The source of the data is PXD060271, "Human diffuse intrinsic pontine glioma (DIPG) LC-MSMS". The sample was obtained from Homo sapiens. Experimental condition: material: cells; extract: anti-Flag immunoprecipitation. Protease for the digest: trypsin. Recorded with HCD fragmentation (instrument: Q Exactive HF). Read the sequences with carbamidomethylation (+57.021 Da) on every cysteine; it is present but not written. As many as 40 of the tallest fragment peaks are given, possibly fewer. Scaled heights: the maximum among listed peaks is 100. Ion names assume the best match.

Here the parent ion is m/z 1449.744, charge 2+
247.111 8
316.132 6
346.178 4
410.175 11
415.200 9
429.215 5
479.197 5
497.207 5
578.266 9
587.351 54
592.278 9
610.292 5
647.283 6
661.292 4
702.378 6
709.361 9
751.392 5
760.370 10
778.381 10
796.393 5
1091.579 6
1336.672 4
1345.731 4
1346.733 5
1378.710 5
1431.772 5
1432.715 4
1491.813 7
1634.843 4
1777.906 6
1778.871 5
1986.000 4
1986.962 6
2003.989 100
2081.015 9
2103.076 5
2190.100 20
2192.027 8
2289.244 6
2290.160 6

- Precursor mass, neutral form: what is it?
  Neutral mass = 2 × (m/z − 1.00728) = 2897.473 Da.

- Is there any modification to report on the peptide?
  Yes, oxidation on M1.

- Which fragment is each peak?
  b2 247.111 | b3-CH4SO 346.178 | b3 410.175 | b4-H2O 479.197 | b4 497.207 | y5 587.351 | b5-H2O 592.278 | b5 610.292 | y6 702.378 | b6 709.361 | b7-H2O 778.381 | b7 796.393 | y9 1091.579 | y12 1378.710 | y13 1491.813 | y16 1777.906 | y18-H2O 1986.000 | y18-NH3 1986.962 | y18 2003.989 | y19 2103.076 | y20 2190.100

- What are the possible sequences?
  M(+15.99)VYSLVSVPEGNDISSIFELDPTTLR 0.90

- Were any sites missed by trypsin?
  There are none.

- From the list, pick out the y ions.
  y5, y6, y9, y12, y13, y16, y18, y19 and y20.

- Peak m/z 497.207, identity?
  m/z 497.207 is labelled b4, which refers to the first 4 residues (MVYS), charge 1+.

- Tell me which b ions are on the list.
  b2, b3, b4, b5, b6 and b7.